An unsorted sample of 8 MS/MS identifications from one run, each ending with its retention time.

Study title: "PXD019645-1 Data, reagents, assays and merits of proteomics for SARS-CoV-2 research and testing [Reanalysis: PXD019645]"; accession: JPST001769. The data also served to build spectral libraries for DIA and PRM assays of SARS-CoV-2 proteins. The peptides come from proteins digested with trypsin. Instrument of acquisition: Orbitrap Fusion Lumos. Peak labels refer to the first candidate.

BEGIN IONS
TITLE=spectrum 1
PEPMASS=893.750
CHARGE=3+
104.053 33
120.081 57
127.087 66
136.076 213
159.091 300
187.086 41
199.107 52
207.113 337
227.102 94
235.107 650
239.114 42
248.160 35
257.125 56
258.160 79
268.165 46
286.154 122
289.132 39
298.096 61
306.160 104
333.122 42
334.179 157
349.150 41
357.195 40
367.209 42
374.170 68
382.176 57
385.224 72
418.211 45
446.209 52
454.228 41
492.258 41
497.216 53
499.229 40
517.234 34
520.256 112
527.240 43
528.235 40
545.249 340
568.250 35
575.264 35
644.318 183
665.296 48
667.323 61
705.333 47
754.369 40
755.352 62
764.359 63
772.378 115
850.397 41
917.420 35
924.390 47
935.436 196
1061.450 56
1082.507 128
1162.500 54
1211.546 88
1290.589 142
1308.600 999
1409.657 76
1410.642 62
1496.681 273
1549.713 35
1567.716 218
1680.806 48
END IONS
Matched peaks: 248.16 y_2 +TK | 385.22 y_3 +H | 545.25 y_4 +C[Carbamidomethyl] | 644.32 y_5 +V | 772.38 y_6 +Q | 935.44 y_7 +Y | 1082.51 y_8 +F | 1211.55 y_9 +E | 1308.60 y_10 +P | 1409.66 y_11 +T | 705.33 y_11^2 | 1496.68 y_12 +S | 1567.72 y_13 +A | 1680.81 y_14 +L | 235.11 b_2 +YA | 334.18 b_3 +V | 520.26 b_4 +W | 667.32 b_5 +F | 367.21 y_3-H2O | 527.24 y_4-H2O | 754.37 y_6-H2O | 755.35 y_6-NH3 | 917.42 y_7-H2O | 1290.59 y_10-H2O | 1549.71 y_13-H2O | 207.11 a_2 | 492.26 a_4 | 199.11 TP internal | 227.10 PE internal | 239.11 HT internal | 258.16 VW-CO internal | 286.15 VW internal | 298.10 C[Carbamidomethyl]H internal | 333.12 GGSM internal | 349.15 FGGS internal | 374.17 PEF internal | 665.30 PEFYQ internal | 764.36 PEFYQV internal | 104.05 immonium M | 120.08 immonium F | 136.08 immonium Y | 159.09 immonium W
Possible peptides:
  YAVWFGGSMLASTPEFYQVC[Carbamidomethyl]HTK - 99%
tR = 14.4 min

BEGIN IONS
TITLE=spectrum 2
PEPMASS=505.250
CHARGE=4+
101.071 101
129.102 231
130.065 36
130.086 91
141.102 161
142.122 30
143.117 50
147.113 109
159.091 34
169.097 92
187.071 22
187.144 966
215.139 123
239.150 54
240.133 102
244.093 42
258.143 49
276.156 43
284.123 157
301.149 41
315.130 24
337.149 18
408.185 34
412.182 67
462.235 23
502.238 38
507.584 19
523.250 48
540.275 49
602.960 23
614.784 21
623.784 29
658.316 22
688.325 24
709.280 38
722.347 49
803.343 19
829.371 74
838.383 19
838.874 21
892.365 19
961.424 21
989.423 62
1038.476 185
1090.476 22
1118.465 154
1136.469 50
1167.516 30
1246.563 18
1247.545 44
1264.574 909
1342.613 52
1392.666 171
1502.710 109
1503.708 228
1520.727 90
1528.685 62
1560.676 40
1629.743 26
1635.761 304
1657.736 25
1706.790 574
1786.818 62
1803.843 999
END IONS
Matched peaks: 147.11 y_1 +K | 276.16 y_2 +E | 462.24 y_3 +W | 722.35 y_5 +PY | 1038.48 y_7 +C[Carbamidomethyl]R | 1167.52 y_8 +E | 1264.57 y_9 +P | 1392.67 y_10 +K | 1520.73 y_11 +Q | 507.58 y_11^3 | 1635.76 y_12 +D | 1706.79 y_13 +A | 1803.84 y_14 +P | 215.14 b_2 +TL | 129.10 y_1-H2O | 130.09 y_1-NH3 | 258.14 y_2-H2O | 1246.56 y_9-H2O | 1247.55 y_9-NH3 | 623.78 y_9-H2O^2 | 688.33 y_10-NH3^2 | 1502.71 y_11-H2O | 1503.71 y_11-NH3 | 1786.82 y_14-NH3 | 187.14 a_2 | 141.10 PA-CO internal | 169.10 PA internal | 187.07 AD internal | 244.09 DQ internal | 284.12 PAD internal | 315.13 ADQ internal | 412.18 PADQ internal | 540.28 PADQK internal | 803.34 PEC[Carbamidomethyl]RPY internal | 101.07 immonium Q | 159.09 immonium W
Possible peptides:
  TLPADQKPEC[Carbamidomethyl]RPYWEK - 99%
tR = 6.0 min

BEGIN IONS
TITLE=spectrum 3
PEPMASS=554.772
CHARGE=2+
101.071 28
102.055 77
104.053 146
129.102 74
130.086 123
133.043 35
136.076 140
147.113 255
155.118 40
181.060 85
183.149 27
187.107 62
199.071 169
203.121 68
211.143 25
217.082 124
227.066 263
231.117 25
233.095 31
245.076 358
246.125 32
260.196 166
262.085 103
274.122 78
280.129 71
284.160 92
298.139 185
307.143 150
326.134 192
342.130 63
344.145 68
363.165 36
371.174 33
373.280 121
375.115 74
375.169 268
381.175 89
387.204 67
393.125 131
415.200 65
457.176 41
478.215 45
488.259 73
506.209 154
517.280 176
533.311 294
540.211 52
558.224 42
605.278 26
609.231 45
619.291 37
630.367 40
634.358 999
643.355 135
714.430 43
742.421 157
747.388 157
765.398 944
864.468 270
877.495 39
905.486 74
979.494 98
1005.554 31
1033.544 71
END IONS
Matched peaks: 147.11 y_1 +K | 260.20 y_2 +I | 373.28 y_3 +L | 533.31 y_4 +C[Carbamidomethyl] | 634.36 y_5 +T | 765.40 y_6 +M | 864.47 y_7 +V | 979.49 y_8 +D | 245.08 b_2 +ED | 344.15 b_3 +V | 129.10 y_1-H2O | 130.09 y_1-NH3 | 747.39 y_6-H2O | 227.07 b_2-H2O | 326.13 b_3-H2O | 457.18 b_4-H2O | 558.22 b_5-H2O | 102.06 a_1 | 217.08 a_2 | 203.12 VM-CO internal | 231.12 VM internal | 233.10 MT internal | 246.13 C[Carbamidomethyl]L-CO internal | 262.09 TC[Carbamidomethyl] internal | 274.12 C[Carbamidomethyl]L internal | 375.12 MTC[Carbamidomethyl]-H2O internal | 375.17 TC[Carbamidomethyl]L internal | 387.20 C[Carbamidomethyl]LI internal | 393.13 MTC[Carbamidomethyl] internal | 506.21 MTC[Carbamidomethyl]L internal | 104.05 immonium M | 133.04 immonium C(cam)
Possible peptides:
  EDVMTC[Carbamidomethyl]LIK - 99%
tR = 10.9 min

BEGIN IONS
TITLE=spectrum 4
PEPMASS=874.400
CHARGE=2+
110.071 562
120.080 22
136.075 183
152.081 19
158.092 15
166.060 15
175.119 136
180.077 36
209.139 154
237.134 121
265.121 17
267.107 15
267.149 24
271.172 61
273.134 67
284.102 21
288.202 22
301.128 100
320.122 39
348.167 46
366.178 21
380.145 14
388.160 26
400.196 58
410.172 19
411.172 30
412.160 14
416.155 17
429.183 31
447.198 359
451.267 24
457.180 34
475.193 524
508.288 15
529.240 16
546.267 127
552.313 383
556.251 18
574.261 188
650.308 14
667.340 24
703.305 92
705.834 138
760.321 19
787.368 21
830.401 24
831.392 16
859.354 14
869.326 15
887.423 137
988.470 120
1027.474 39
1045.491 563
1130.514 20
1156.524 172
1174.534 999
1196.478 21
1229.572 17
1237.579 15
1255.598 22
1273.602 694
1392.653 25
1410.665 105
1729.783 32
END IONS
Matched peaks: 175.12 y_1 +R | 288.20 y_2 +L | 451.27 y_3 +Y | 552.31 y_4 +T | 667.34 y_5 +D | 830.40 y_6 +Y | 887.42 y_7 +G | 988.47 y_8 +T | 1045.49 y_9 +G | 1174.53 y_10 +E | 1273.60 y_11 +V | 1410.67 y_12 +H | 705.83 y_12^2 | 787.37 y_13^2 +Y | 475.19 b_4 | 574.26 b_5 +V | 703.31 b_6 +E | 760.32 b_7 +G | 1196.48 b_11 | 158.09 y_1-NH3 | 650.31 y_5-NH3 | 1027.47 y_9-H2O | 1156.52 y_10-H2O | 1255.60 y_11-H2O | 1392.65 y_12-H2O | 320.12 b_3-H2O | 457.18 b_4-H2O | 556.25 b_5-H2O | 447.20 a_4 | 546.27 a_5 | 209.14 HV-CO internal | 237.13 HV internal | 273.13 YH-CO internal | 301.13 YH internal | 348.17 HVE-H2O internal | 366.18 HVE internal | 380.15 YDT internal | 388.16 SYH internal | 400.20 YHV internal | 529.24 YHVE internal | 110.07 immonium H | 136.08 immonium Y
Possible peptides:
  SSYHVEGTGYDTYLR - 99%
tR = 8.0 min

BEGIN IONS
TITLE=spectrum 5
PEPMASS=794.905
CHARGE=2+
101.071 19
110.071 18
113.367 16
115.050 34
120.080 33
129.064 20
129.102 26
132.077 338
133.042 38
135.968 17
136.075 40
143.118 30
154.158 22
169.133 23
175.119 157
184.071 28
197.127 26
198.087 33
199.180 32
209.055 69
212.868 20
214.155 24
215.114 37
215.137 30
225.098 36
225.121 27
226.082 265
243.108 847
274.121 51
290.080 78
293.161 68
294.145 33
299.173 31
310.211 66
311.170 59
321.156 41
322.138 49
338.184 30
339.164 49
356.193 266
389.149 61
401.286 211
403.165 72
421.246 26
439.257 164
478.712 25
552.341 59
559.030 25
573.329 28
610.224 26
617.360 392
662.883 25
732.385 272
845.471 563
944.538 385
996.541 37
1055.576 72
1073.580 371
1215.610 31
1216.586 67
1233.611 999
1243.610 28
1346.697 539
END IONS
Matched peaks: 175.12 y_1 +R | 401.29 y_3 +LI | 617.36 y_5 +TD | 732.39 y_6 +D | 845.47 y_7 +L | 944.54 y_8 +V | 1073.58 y_9 +E | 1233.61 y_10 +C[Carbamidomethyl] | 1346.70 y_11 +I | 243.11 b_2 +NQ | 356.19 b_3 +I | 1055.58 y_9-H2O | 1215.61 y_10-H2O | 1216.59 y_10-NH3 | 225.10 b_2-H2O | 226.08 b_2-NH3 | 338.18 b_3-H2O | 339.16 b_3-NH3 | 215.11 a_2 | 274.12 IC[Carbamidomethyl] internal | 290.08 C[Carbamidomethyl]E internal | 389.15 C[Carbamidomethyl]EV internal | 403.17 IC[Carbamidomethyl]E internal | 101.07 immonium Q | 133.04 immonium C(cam)
Possible peptides:
  NQIC[Carbamidomethyl]EVLDTDLIR - 99%
tR = 13.2 min

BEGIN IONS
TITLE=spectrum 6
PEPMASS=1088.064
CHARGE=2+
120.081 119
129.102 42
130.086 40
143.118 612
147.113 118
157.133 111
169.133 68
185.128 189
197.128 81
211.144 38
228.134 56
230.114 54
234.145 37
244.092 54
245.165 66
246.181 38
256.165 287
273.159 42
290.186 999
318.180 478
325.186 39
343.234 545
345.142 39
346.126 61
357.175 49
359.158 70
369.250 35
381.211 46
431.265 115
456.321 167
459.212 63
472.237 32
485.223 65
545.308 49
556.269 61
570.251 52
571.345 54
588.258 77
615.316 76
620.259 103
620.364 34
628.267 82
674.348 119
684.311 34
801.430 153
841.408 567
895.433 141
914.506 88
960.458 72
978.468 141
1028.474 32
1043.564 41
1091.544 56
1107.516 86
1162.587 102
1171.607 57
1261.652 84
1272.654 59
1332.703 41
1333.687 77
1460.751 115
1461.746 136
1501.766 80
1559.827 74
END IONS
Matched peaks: 147.11 y_1 +K | 234.15 y_2 +S | 381.21 y_3 +F | 615.32 y_5 +SF | 841.41 y_7 +PE | 978.47 y_8 +H | 1091.54 y_9 +L | 1162.59 y_10 +A | 1261.65 y_11 +V | 1332.70 y_12 +A | 1460.75 y_14 +GA | 1559.83 y_15 +V | 185.13 b_2 +AL | 256.17 b_3 +A | 369.25 b_4 +L | 129.10 y_1-H2O | 130.09 y_1-NH3 | 960.46 y_8-H2O | 895.43 y_17-NH3^2 | 157.13 a_2 | 228.13 VGA internal | 120.08 immonium F | 1461.75 y_14 isotope
Possible peptides:
  ALALSC[Carbamidomethyl]VGAAVALHPESFFSK - 99%
tR = 14.5 min

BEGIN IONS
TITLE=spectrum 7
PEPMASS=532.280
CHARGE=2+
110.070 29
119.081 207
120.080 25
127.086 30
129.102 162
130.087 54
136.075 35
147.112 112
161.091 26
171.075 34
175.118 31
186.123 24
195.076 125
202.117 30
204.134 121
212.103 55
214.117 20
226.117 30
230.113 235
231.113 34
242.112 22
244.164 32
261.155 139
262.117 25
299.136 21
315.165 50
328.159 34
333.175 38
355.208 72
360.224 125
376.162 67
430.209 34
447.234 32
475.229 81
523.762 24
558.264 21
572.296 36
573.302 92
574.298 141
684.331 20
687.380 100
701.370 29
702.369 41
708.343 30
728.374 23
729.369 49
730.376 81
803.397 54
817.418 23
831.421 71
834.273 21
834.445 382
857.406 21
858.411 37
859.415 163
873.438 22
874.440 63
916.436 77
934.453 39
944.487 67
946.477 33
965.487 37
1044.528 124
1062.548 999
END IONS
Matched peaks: 147.11 y_1 +K | 261.16 y_2 +N | 360.22 y_3 +V | 687.38 y_6 +NNV | 834.45 y_7 +F | 230.11 b_2 +TQ | 803.40 b_7 | 129.10 y_1-H2O | 130.09 y_1-NH3 | 817.42 y_7-NH3 | 212.10 b_2-H2O | 202.12 a_2 | 523.76 prec-NH3^2 | 328.16 NNV internal | 376.16 FNN internal | 475.23 FNNV internal | 120.08 immonium F
Possible peptides:
  TQFNNVVNK - 99%
tR = 5.3 min

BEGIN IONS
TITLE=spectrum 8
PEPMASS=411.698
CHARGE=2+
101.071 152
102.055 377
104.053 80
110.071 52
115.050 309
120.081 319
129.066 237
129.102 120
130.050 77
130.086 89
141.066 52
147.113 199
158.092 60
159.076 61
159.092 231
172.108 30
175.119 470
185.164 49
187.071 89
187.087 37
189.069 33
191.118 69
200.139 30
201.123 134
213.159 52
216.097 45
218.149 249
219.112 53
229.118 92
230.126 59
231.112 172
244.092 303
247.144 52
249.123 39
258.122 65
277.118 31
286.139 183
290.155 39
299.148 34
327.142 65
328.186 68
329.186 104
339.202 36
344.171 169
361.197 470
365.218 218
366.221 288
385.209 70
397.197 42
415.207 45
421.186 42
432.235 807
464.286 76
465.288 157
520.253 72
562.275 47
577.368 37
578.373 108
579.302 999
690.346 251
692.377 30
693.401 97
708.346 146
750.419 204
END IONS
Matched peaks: 175.12 y_1 +R | 361.20 y_2 +W | 432.24 y_3 +A | 579.30 y_4 +F | 290.16 y_4^2 | 708.35 y_5 +E | 115.05 b_2 +GG | 244.09 b_3 +E | 158.09 y_1-NH3 | 344.17 y_2-NH3 | 415.21 y_3-NH3 | 562.28 y_4-NH3 | 216.10 a_3 | 159.08 GE-CO internal | 187.07 GE internal | 191.12 FA-CO internal | 219.11 FA internal | 249.12 EF-CO internal | 258.12 AW internal | 277.12 EF internal | 102.06 immonium E | 120.08 immonium F | 159.09 immonium W
Possible peptides:
  GGEFAWR - 98%
tR = 7.7 min